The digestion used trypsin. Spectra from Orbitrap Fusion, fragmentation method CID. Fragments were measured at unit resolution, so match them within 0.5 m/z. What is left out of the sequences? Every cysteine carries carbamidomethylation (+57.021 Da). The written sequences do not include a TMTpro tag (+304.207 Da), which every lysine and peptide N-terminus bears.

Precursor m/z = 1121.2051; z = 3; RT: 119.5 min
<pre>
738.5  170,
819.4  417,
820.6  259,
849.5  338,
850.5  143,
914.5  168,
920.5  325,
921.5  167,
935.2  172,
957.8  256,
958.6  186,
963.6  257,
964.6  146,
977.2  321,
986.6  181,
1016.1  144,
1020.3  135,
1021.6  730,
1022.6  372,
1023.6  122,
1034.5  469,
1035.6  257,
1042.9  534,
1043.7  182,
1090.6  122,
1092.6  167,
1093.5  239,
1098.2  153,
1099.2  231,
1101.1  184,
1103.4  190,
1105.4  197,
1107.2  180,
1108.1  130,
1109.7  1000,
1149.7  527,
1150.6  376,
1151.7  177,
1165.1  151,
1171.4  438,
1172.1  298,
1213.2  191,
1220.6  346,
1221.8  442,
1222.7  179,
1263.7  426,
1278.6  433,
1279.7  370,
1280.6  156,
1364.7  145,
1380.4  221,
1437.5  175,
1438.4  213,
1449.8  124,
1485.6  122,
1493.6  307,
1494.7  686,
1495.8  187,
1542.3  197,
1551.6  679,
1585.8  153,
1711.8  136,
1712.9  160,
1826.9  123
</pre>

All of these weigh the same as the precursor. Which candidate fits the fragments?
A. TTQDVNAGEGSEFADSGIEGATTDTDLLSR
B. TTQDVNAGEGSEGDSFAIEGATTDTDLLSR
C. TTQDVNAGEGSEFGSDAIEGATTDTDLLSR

Answer: A, TTQDVNAGEGSEFADSGIEGATTDTDLLSR. Compare the matched b and y ions: 16 for A, 14 for B and 14 for C.

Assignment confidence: 0.99
Ions assigned: {"y_7": 819.4, "y_7 M+1": 820.6, "b_5": 849.5, "b_5 M+1": 850.5, "y_8": 920.5, "y_8 M+1": 921.5, "y_18^2": 935.2, "b_16^2": 957.8, "b_6": 963.6, "b_6 M+1": 964.6, "b_17-H2O^2": 977.2, "y_9": 1021.6, "y_9 M+1": 1022.6, "b_7": 1034.5, "b_7 M+1": 1035.6, "y_20^2 or b_18^2": 1042.9, "y_10": 1092.6, "b_19-H2O^2": 1098.2, "b_19^2": 1107.2, "y_11": 1149.7, "y_11 M+1": 1150.6, "b_21^2": 1171.4, "b_9": 1220.6, "b_22^2": 1221.8, "y_12": 1278.6, "y_12 M+1": 1279.7, "b_11": 1364.7, "b_25^2": 1380.4, "b_14": 1711.8, "b_14 M+1": 1712.9, "b_15": 1826.9}